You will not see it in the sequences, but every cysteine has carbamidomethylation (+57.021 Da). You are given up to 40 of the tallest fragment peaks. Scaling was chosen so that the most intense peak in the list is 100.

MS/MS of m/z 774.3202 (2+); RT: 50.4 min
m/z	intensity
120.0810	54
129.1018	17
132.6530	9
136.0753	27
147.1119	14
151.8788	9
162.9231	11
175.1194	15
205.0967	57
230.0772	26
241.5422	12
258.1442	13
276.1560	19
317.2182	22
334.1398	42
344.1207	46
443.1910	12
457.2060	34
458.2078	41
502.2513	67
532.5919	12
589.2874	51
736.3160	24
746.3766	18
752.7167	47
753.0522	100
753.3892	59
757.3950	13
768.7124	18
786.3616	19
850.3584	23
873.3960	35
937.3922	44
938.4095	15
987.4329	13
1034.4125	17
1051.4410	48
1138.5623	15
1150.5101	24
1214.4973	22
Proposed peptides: {"FGEYNSNM[Oxidation]SPEEK": "99%"}
Mods: oxidation on M8 | Formula: C65H94N16O26S | Monoisotopic mass: 1546.6246 Da | Mass error: +0.8 ppm | Share of listed intensity explained: 52% | Bonds covered: 10 of 12 | From protein: Nucleolar protein 14 (NOP14, P78316) | Location: 88-100 | Measured neutral mass: 1546.626 Da
Assignments: 502.2513 (y4); 205.0967 (b2); 120.0810 (immonium F); 589.2874 (y5); 1051.4410 (y9); 937.3922 (y8); 334.1398 (b3); 873.3960 (y8-CH4SO); 136.0753 (immonium Y); 736.3160 (y6); 850.3584 (y7); 1214.4973 (y10); 276.1560 (y2); 786.3616 (y7-CH4SO); 129.1018 (y1-H2O); 1034.4125 (y9-NH3); 147.1119 (y1); 987.4329 (y9-CH4SO); 258.1442 (y2-H2O)

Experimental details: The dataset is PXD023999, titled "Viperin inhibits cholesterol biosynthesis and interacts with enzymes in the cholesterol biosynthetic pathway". The sample was prepared from Homo sapiens. Sample conditions: strain: HEK293T; material: cells; genotype: 3x-FLAG-viperin overexpression; treatment: anti-FLAG pull-down; extract: anti-FLAG immunoprecipitation. Digestion was done with trypsin. Tandem mass spectra were obtained on Orbitrap Fusion by means of HCD fragmentation.